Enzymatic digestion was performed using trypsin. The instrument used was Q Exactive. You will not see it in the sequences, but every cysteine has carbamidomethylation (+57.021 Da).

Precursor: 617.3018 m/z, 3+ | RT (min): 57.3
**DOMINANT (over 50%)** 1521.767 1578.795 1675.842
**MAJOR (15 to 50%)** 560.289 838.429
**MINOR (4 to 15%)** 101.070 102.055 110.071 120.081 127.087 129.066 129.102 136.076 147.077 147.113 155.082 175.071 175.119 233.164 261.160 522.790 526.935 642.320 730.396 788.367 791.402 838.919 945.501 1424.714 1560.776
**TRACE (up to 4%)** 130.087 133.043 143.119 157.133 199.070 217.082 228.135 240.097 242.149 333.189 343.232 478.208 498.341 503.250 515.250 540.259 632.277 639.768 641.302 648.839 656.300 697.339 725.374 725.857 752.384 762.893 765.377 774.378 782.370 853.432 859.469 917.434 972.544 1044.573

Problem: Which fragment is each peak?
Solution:
147.11 → y(1)
945.50 → y(7)
1044.57 → y(8)
522.79 → y(8)++
648.84 → y(10)++
1424.71 → y(12)
1521.77 → y(13)
1578.80 → y(14)
526.94 → y(14)+++
1675.84 → y(15)
838.43 → y(15)++
175.07 → b(2)
129.10 → y(1)-H2O
130.09 → y(1)-NH3
752.38 → y(13)-H2O++
1560.78 → y(14)-H2O
147.08 → a(2)
101.07 → int(GA-CO)
127.09 → int(PG-CO)
129.07 → int(GA)
155.08 → int(PG)
110.07 → Imm-H
120.08 → Imm-F

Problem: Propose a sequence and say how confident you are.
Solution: SSPGPGAHDVHNRPFFK (fairly confident)